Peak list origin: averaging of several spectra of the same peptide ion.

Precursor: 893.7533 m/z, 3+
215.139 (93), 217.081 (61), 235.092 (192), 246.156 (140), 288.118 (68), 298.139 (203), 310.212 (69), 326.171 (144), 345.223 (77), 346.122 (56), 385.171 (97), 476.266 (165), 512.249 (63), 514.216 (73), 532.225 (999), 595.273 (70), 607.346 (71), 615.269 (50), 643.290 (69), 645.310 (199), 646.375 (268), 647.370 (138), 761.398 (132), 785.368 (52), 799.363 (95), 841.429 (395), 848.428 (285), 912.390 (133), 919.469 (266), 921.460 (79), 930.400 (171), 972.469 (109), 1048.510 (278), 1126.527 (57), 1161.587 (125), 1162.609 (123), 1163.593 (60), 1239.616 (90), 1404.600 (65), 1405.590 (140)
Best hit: IEN(deam)QEGLNN(deam)FDEILEASDGIMVAR 50% / IEN(deam)QEGLN(deam)NFDEILEASDGIMVAR 45%
The fragments leave the site open.
Taxon: Escherichia coli
Peaks accounted for, taking the likeliest candidate: 848.428 (y8) | 1048.510 (y10) | 646.375 (y6) | 919.469 (y9) | 476.266 (y4) | 246.156 (y2) | 1405.590 (b12) | 647.370 (y6 M+1) | 761.398 (y7) | 1161.587 (y11) | 1162.609 (y11 M+1) | 215.139 (a2) | 345.223 (y3) | 288.118 (EAS internal) | 1163.593 (y11 M+2) | 785.368 (b7) | 615.269 (b5)

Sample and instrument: The sample comes from Escherichia coli. Fragmentation technique: HCD.